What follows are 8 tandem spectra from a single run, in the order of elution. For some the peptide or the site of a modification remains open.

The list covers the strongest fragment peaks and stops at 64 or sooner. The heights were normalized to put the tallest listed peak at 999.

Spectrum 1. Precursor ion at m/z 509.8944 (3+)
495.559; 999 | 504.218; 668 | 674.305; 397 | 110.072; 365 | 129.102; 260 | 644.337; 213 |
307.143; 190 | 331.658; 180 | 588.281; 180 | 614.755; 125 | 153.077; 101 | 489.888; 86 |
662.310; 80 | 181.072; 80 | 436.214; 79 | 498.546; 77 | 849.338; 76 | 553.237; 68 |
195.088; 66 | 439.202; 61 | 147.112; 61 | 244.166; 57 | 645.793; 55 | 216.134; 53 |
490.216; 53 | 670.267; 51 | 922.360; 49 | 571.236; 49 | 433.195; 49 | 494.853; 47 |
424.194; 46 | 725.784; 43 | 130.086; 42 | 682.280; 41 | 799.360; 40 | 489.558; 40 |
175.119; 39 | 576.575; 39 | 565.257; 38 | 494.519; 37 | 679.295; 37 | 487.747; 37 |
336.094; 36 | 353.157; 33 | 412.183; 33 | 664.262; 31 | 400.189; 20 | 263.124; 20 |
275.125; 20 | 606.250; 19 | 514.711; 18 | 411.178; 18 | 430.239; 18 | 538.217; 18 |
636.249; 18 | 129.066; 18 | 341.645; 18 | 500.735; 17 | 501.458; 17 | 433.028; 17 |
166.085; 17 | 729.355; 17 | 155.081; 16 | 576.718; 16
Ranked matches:
  [Carbamyl]-HGDGYRHPESSSR (99%)
Mods: carbamylation on the N-terminus
Cleavages seen: 8 of 12
From protein: ATP-dependent RNA helicase DDX42 (DDX42, Q86XP3)
Species: Homo sapiens
Residues whose order the peaks leave open: G4-R6
Interpreted peaks: {"175.119": "y1", "436.214": "y4", "565.257": "y5", "662.310": "y6", "331.658": "y6 2+", "400.189": "y7 2+", "588.281": "y10 2+", "645.793": "y11 2+", "674.305": "y12 2+", "181.072": "b1", "849.338": "b7-NH3", "538.217": "b9-NH3 2+", "153.077": "a1", "504.218": "p-NH3 3+", "110.072": "imm H"}
Probably co-isolated: SQHAEEQSNNGRYDDC[Carbamidomethyl]K, 4+, precursor 510.21. Ions: y1 147.112, y2 307.143, b3 353.157, b4 424.194, b5 553.237, b6 682.280

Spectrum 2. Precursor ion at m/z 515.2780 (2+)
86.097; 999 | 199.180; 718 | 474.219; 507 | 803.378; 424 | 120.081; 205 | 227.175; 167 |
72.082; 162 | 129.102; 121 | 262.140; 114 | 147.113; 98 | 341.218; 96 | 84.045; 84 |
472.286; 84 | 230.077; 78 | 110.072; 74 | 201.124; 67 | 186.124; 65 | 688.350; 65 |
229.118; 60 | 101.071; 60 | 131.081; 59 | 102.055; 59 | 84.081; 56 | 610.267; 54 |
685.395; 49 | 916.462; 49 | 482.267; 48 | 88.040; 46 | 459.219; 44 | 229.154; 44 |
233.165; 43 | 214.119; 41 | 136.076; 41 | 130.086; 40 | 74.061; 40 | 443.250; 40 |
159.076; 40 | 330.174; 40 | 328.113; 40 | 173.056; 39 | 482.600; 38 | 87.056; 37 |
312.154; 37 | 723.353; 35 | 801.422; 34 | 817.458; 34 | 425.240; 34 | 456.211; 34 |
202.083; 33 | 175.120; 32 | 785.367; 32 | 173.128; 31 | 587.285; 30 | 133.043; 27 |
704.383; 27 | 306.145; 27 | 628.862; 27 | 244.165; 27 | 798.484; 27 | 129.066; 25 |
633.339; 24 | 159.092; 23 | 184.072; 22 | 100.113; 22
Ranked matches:
  LIDTIPDDK (99%)
Mods: none
Cleavages seen: 7 of 8
From protein: RecQ-like DNA helicase BLM (BLM, P54132)
Species: Homo sapiens
Residues whose order the peaks leave open: P6-D7
Interpreted peaks: {"147.113": "y1", "262.140": "y2", "474.219": "y4", "688.350": "y6", "803.378": "y7", "916.462": "y8", "227.175": "b2", "443.250": "b4", "129.102": "y1-H2O", "130.086": "y1-NH3", "456.211": "y4-H2O", "785.367": "y7-H2O", "425.240": "b4-H2O", "199.180": "a2", "201.124": "internal ID-CO", "229.118": "internal ID", "328.113": "internal PDD", "74.061": "imm T", "84.081": "imm K-NH3", "86.097": "imm L/I", "88.040": "imm D"}

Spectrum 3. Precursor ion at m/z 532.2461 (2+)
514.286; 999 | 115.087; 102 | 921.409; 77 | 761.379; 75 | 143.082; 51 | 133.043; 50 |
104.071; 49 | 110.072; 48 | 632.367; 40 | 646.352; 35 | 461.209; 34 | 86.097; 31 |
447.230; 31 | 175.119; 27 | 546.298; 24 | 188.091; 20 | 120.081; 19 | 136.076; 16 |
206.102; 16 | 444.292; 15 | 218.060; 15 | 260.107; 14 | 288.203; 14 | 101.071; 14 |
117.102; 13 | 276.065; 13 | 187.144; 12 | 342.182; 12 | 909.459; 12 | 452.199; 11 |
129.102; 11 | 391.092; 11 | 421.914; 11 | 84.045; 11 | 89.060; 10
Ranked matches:
  [Carbamyl]-VC[Carbamidomethyl]DDSGVIR (99%)
Mods: carbamylation on the N-terminus and carbamidomethylation on C2
Cleavages seen: 6 of 8
From protein: E3 SUMO-protein ligase ZNF451 (ZNF451, Q9Y4E5)
Species: Homo sapiens
Residues whose order the peaks leave open: D4-S5, G6-V7
Interpreted peaks: {"175.119": "y1", "288.203": "y2", "444.292": "y4", "646.352": "y6", "761.379": "y7", "921.409": "y8", "461.209": "y8 2+", "143.082": "b1", "452.199": "y8-H2O 2+", "115.087": "a1", "391.092": "internal C[Carbamidomethyl]DD", "86.097": "imm L/I", "133.043": "imm C(cam)"}

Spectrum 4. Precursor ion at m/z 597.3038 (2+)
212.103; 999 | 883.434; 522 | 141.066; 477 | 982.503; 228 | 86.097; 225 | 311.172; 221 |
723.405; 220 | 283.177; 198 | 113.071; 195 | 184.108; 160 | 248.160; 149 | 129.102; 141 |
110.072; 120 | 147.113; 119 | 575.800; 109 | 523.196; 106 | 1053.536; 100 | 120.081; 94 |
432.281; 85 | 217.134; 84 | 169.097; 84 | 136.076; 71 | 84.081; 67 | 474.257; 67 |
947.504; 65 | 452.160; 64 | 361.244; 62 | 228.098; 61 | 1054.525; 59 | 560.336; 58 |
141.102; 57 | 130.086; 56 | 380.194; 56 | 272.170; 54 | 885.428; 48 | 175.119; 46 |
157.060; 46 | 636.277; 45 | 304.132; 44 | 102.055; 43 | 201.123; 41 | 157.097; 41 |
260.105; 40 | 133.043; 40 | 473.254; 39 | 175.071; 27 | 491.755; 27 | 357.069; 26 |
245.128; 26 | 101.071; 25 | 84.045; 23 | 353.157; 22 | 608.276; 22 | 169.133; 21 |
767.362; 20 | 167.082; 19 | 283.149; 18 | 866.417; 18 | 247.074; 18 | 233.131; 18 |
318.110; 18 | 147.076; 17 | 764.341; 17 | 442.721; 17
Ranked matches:
  [Carbamyl]-PAVC[Carbamidomethyl]YQAITK (99%)
Mods: carbamylation on the N-terminus and carbamidomethylation on C4
Cleavages seen: 9 of 9
From protein: Cytokine-like nuclear factor N-PAC (GLYR1, Q49A26)
Species: Homo sapiens
Residues whose order the peaks leave open: none
Interpreted peaks: {"147.113": "y1", "248.160": "y2", "361.244": "y3", "432.281": "y4", "560.336": "y5", "723.405": "y6", "883.434": "y7", "982.503": "y8", "491.755": "y8 2+", "1053.536": "y9", "141.066": "b1", "212.103": "b2", "311.172": "b3", "129.102": "y1-H2O", "130.086": "y1-NH3", "113.071": "a1", "184.108": "a2", "283.177": "a3", "260.105": "internal VC[Carbamidomethyl]", "452.160": "internal C[Carbamidomethyl]YQ", "523.196": "internal C[Carbamidomethyl]YQA", "84.045": "imm Q-NH3", "84.081": "imm K-NH3", "86.097": "imm L/I", "101.071": "imm Q", "133.043": "imm C(cam)", "136.076": "imm Y"}

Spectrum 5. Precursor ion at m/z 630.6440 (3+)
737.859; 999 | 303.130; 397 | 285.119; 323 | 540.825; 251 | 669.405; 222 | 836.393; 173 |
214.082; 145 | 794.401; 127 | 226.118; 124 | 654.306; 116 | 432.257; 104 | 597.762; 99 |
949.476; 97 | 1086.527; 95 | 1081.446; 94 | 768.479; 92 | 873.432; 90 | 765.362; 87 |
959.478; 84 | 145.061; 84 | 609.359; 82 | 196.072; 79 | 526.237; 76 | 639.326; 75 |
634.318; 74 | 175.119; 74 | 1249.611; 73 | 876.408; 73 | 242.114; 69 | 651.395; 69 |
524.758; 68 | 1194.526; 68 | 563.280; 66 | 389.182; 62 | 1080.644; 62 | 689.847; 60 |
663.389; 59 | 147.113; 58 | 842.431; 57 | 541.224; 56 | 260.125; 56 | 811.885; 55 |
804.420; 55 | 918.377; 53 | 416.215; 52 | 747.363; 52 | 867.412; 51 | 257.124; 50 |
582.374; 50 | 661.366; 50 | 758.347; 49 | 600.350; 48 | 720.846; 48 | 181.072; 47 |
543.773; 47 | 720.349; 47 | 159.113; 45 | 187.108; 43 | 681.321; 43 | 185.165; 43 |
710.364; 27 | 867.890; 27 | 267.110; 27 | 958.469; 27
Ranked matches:
  [Carbamyl]-TSAIPQYHLAMSDGSIR (99%)
Mods: carbamylation on the N-terminus
Cleavages seen: 12 of 16
From protein: Zinc finger MYM-type protein 4 (ZMYM4, Q5VZL5)
Species: Homo sapiens
Residues whose order the peaks leave open: S2-A3, P5-Q6, S12-D13, S15-I16
Interpreted peaks: {"175.119": "y1", "432.257": "y4", "634.318": "y6", "765.362": "y7", "836.393": "y8", "949.476": "y9", "1086.527": "y10", "543.773": "y10 2+", "1249.611": "y11", "737.859": "y13 2+", "794.401": "y14 2+", "873.432": "y16 2+", "145.061": "b1", "303.130": "b3", "416.215": "b4", "563.280": "b10 2+", "758.347": "b14 2+", "214.082": "b2-H2O", "285.119": "b3-H2O", "226.118": "internal PQ", "389.182": "internal PQY", "526.237": "internal PQYH", "639.326": "internal PQYHL", "710.364": "internal PQYHLA"}

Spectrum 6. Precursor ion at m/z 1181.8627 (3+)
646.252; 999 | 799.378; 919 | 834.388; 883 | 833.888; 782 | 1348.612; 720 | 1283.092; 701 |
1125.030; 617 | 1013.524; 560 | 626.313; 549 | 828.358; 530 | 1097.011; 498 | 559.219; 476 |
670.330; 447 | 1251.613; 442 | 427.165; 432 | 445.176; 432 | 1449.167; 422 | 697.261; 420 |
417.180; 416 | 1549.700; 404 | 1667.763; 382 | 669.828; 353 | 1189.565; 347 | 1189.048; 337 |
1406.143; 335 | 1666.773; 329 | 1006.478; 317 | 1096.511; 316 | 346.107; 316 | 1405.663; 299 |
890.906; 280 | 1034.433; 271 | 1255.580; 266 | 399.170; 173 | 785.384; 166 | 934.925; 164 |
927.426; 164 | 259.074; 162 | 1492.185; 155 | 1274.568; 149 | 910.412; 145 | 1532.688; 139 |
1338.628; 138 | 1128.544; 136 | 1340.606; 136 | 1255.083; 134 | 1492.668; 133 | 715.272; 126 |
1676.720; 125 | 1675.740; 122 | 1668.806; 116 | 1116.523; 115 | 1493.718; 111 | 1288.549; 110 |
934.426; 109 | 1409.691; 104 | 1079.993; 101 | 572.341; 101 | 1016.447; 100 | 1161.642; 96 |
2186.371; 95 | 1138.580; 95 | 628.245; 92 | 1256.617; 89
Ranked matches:
  QMSVN[Deamidated]SSIMGMQGPNLSNPC[Carbamidomethyl]ASPQVQPMHSEAK (55%)
  Q[Deamidated]MSVNSSIMGMQGPNLSNPC[Carbamidomethyl]ASPQVQPMHSEAK (30%)
The fragments leave the site open.
From protein: Cyclic AMP-responsive element-binding protein 5 (CREB5, Q02930)
Species: Homo sapiens
Interpreted peaks under the best match: {"799.378": "y7", "927.426": "y8", "1251.613": "y11", "626.313": "y11 2+", "1338.628": "y12", "669.828": "y12 2+", "1409.691": "y13", "1666.773": "y15", "833.888": "y15 2+", "890.906": "y16 2+", "934.426": "y17 2+", "1096.511": "y20 2+", "1125.030": "y21 2+", "1189.048": "y22 2+", "1283.092": "y24 2+", "1348.612": "y25 2+", "1492.185": "y28 2+", "1549.700": "y29 2+", "1676.720": "b16", "910.412": "y8-NH3", "1116.523": "y21-NH3 2+", "1274.568": "y24-NH3 2+", "670.330": "y12 2+ isotope", "834.388": "y15 2+ isotope", "934.925": "y17 2+ isotope", "1097.011": "y20 2+ isotope", "1667.763": "y15 isotope"}

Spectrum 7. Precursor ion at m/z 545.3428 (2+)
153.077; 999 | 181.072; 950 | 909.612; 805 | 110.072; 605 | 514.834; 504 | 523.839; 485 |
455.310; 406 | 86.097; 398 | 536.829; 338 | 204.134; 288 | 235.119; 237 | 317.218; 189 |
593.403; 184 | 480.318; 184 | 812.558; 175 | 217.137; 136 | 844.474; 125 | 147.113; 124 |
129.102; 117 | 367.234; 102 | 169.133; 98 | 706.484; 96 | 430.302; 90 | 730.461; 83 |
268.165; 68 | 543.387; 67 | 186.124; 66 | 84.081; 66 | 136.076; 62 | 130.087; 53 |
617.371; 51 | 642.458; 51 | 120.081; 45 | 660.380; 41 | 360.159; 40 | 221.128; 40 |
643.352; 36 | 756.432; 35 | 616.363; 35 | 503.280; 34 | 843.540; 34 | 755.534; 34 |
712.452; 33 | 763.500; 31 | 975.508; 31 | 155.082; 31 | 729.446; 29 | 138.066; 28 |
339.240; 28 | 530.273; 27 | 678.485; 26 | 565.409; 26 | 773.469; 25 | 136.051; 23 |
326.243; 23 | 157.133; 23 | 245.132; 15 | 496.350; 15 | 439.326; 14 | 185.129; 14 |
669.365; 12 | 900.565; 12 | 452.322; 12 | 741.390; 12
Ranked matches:
  [Carbamyl]-HPGLVLILGK (99%)
Mods: carbamylation on the N-terminus
Cleavages seen: 9 of 9
From protein: AT-rich interactive domain-containing protein 1B (ARID1B, Q8NFD5)
Species: Homo sapiens
Residues whose order the peaks leave open: none
Interpreted peaks: {"147.113": "y1", "204.134": "y2", "317.218": "y3", "430.302": "y4", "543.387": "y5", "642.458": "y6", "755.534": "y7", "812.558": "y8", "909.612": "y9", "455.310": "y9 2+", "181.072": "b1", "660.380": "b6", "773.469": "b7", "129.102": "y1-H2O", "130.087": "y1-NH3", "186.124": "y2-H2O", "153.077": "a1", "536.829": "p-NH3 2+", "155.082": "internal PG", "268.165": "internal PGL", "326.243": "internal LVL", "367.234": "internal PGLV", "439.326": "internal LVLI", "480.318": "internal PGLVL", "593.403": "internal PGLVLI", "84.081": "imm K-NH3", "86.097": "imm L/I", "110.072": "imm H"}

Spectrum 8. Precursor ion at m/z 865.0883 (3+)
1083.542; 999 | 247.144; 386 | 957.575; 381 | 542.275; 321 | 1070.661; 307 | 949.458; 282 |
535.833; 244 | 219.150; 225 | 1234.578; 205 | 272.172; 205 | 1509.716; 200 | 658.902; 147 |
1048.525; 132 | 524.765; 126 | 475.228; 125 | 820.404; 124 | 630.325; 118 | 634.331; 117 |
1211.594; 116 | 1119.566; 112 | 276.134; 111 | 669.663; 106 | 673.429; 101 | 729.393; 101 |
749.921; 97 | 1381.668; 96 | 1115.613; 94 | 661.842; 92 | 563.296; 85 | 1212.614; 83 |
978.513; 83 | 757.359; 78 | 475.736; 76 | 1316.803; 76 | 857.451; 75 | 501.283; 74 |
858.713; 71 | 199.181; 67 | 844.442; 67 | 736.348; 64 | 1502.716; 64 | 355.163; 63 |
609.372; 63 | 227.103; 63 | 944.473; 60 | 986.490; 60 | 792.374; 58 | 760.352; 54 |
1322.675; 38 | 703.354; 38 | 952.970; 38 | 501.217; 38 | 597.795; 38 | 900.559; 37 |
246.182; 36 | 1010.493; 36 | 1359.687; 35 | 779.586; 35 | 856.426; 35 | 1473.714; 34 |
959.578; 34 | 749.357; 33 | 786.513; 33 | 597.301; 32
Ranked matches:
  HSPLGAAWEVADFQPEQVETQPR with an M+1 precursor (90%)
Mods: none
Cleavages seen: 15 of 22
From protein: Zinc finger protein with KRAB and SCAN domains 2 (ZKSCAN2, Q63HK3)
Species: Homo sapiens
Residues whose order the peaks leave open: H1-A6, T20-Q21, P22-R23
Interpreted peaks: {"272.172": "y2", "501.283": "y4", "630.325": "y5", "729.393": "y6", "857.451": "y7", "986.490": "y8", "1083.542": "y9", "542.275": "y9 2+", "1211.594": "y10", "1473.714": "y12", "563.296": "b6", "634.331": "b7", "820.404": "b8", "949.458": "b9", "475.228": "b9 2+", "1048.525": "b10", "524.765": "b10 2+", "1119.566": "b11", "1234.578": "b12", "1381.668": "b13", "1509.716": "b14", "597.301": "y10-H2O 2+", "597.795": "y10-NH3 2+", "227.103": "internal PE", "276.134": "internal FQ", "355.163": "internal QPE"}

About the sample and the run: This sample is of Homo sapiens origin. Recorded for this sample: strain: U2OS; treatment: untreated; time: 0 h; extract: His10-SUMO-2 conjugate purification (denaturing). Digested with trypsin. Acquired with HCD fragmentation.